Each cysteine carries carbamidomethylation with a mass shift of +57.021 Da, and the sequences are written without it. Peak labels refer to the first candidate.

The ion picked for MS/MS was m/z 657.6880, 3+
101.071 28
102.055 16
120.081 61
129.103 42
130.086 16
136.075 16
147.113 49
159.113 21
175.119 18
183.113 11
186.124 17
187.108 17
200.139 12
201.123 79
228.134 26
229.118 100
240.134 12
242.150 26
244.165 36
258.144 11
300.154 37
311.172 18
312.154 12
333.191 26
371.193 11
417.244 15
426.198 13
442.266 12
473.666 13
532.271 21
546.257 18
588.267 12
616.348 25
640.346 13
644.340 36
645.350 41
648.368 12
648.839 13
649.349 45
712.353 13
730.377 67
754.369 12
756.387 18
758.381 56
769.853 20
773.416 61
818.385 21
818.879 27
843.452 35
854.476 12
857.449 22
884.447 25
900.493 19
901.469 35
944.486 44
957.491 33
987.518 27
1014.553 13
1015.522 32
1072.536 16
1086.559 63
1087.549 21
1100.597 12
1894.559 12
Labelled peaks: immonium Q (101.071), immonium E (102.055), b2-H2O++ (120.081), y1-H2O (129.103), y1-NH3 (130.086), y1 (147.113), b2-NH3 (240.134), y4 (417.244), y5 (532.271), y6 (645.350), b7-H2O (712.353), b7 (730.377), y7-NH3 (756.387), y7 (773.416), b8 (843.452), y8-NH3 (884.447), y8 (901.469), b9 (957.491), y9 (1014.553)
Rank 1: KQVSESALNLQQLDNGVK
Confidence: almost certain
Alternative assignments: none in contention
Modifications: none; Formula: C83H143N25O30; Calculated mass: 1970.0433 Da; Matched intensity: 35%; Measured neutral mass: 1970.042 Da
Further peaks fit a co-eluting peptide: VEAASVNPVDWK [z=2] - b2 (229.118), b3 (300.154), y2 (333.191), b4 (371.193), y5 (644.340), y6 (758.381), y7 (857.449), y8 (944.486), y9 (1015.522), y10 (1086.559)

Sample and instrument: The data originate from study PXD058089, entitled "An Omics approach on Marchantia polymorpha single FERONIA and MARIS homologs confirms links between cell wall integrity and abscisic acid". The origin of the sample is Marchantia polymorpha. Sample conditions: run type: fraction series; material: thallus with rhizoids; pooled conditions: Tak-1, Tak-2, Mpfer-1, Mpmri-1; extract: strong cation exchange fractionation; fraction: SCX fraction 6. Proteolytic enzyme: trypsin. Mass spectrometer Q Exactive Plus, fragmentation HCD.